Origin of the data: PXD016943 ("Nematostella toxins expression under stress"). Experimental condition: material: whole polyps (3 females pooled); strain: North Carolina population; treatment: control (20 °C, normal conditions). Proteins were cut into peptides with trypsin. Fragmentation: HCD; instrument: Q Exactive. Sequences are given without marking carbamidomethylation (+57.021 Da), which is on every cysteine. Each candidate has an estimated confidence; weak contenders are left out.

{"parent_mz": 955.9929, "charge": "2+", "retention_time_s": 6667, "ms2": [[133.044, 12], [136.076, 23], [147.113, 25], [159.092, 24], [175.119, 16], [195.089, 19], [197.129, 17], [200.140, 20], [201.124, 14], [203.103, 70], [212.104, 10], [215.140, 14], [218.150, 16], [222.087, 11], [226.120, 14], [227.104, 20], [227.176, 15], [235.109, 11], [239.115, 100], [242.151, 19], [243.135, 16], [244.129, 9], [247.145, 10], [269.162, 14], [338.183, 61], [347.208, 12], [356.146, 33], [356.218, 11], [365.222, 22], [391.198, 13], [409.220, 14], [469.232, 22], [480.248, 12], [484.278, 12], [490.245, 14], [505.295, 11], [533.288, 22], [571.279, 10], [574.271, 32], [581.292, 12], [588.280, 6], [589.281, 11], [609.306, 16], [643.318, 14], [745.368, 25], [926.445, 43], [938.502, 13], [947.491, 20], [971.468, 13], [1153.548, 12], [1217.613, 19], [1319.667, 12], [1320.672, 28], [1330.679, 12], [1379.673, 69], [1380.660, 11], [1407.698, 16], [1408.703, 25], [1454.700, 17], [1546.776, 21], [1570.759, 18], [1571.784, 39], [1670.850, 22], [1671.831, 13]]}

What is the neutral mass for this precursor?
By the relation M = (m/z − 1.00728) × 2, M is 1909.971 Da.

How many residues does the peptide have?
Its length is 16 residues.

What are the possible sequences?
RQSLMEPEFVLTDFAK
ID confidence: near certain, 99%

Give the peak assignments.
147.113,y1
200.140,y2-H2O
201.124,y2-NH3
218.150,y2
347.208,y3-H2O
365.222,y3
480.248,y4
581.292,y5
609.306,b10^2+
745.368,b6
947.491,precursor-NH3^2+
971.468,b8
1217.613,b10
1330.679,b11
1408.703,y12-H2O
1546.776,b13

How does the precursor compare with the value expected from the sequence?
The error is +5.5 ppm relative to the theoretical m/z of 955.9877.